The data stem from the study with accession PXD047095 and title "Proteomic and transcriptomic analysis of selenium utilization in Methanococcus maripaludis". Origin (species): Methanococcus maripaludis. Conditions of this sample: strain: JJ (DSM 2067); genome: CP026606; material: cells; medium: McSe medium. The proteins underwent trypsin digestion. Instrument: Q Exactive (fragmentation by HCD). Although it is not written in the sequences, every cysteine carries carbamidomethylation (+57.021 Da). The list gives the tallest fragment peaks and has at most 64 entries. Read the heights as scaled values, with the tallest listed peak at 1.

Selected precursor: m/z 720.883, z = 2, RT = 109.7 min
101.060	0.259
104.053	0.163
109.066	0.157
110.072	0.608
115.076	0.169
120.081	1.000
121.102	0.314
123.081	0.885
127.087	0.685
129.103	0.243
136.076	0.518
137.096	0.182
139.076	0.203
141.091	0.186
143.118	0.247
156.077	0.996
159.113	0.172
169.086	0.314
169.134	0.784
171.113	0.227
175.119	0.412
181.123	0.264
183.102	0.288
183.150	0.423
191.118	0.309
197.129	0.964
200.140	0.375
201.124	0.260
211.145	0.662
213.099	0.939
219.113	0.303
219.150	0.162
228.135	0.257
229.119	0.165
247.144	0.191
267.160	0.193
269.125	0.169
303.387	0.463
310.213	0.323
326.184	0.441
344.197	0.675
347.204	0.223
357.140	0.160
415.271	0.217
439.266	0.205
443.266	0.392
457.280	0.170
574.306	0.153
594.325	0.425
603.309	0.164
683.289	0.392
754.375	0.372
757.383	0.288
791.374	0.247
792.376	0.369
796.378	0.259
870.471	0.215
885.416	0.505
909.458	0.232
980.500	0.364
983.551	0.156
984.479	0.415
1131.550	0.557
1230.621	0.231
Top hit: IPVFVMADEILGH (firm)
Elemental formula: C67H105N15O18S | Calculated monoisotopic mass: 1439.7483 Da | Backbone bonds with an ion: 9 of 12 | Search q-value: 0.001 | Peptide ends: one end was not made by the enzyme | Order taken from the database: I1-P2, A7-E9
Assigned peaks: 104.053 = imm. M; 110.072 = imm. H; 120.081 = imm. F; 156.077 = y1; 183.150 = a2; 211.145 = b2; 213.099 = y2; 310.213 = b3; 326.184 = y3; 344.197 = internal PVF; 439.266 = y4; 443.266 = internal PVFV; 457.280 = b4; 574.306 = internal PVFVM; 754.375 = y7; 885.416 = y8; 984.479 = y9; 1131.550 = y10; 1230.621 = y11